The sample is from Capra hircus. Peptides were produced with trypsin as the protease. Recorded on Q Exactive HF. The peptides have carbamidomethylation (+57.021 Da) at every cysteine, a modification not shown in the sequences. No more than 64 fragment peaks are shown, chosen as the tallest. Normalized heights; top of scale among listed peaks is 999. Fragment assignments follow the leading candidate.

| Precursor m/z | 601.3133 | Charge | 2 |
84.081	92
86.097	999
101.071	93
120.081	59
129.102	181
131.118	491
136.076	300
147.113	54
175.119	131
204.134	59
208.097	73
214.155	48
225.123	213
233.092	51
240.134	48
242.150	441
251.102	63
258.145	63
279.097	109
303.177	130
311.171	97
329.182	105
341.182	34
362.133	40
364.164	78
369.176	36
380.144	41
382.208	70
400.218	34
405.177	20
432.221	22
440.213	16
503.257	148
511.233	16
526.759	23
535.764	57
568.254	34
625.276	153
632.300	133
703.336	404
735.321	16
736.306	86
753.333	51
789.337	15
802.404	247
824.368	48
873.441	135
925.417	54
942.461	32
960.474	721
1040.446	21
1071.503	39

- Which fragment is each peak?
  175.119 = y(1) +R, 303.177 = y(2) +Q, 432.221 = y(3) +E, 503.257 = y(4) +A, 632.300 = y(5) +E, 703.336 = y(6) +A, 802.404 = y(7) +V, 873.441 = y(8) +A, 960.474 = y(9) +S, 242.150 = b(2) +LQ, 329.182 = b(3) +S, 400.218 = b(4) +A, 942.461 = y(9)-H2O, 1071.503 = y(10)-NH3, 535.764 = y(10)-H2O++, 225.123 = b(2)-NH3, 311.171 = b(3)-H2O, 382.208 = b(4)-H2O, 214.155 = a(2), 240.134 = SAV-H2O internal, 258.145 = SAV internal, 86.097 = Imm-L/I, 101.071 = Imm-Q

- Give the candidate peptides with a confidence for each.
  LQSAVAEAEQR (99%)
Looks chimeric with: YDTAQGGFCGK (2+, m/z 602.26): 147.113 = y(1), 204.134 = y(2), 279.097 = b(2), 364.164 = y(3), 380.144 = b(3), 511.233 = y(4), 568.254 = y(5), 625.276 = y(6), 753.333 = y(7), 824.368 = y(8), 925.417 = y(9), 1040.446 = y(10)